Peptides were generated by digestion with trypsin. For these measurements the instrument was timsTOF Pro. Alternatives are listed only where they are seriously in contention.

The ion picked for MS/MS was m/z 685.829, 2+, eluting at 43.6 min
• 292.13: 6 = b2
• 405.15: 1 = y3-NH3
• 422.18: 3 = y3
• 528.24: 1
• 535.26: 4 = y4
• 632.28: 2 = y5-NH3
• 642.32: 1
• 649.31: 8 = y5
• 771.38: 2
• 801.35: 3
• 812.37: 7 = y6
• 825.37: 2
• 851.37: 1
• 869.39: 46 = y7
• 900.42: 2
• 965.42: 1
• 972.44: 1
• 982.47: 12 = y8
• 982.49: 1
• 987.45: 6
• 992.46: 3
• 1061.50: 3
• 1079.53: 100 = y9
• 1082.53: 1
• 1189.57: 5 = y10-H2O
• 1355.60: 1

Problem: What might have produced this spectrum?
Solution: YQPIGYNLC[Carbamidomethyl]SR
How sure: very strong, 99%

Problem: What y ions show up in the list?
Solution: y3, y4, y5, y6, y7, y8 and y9.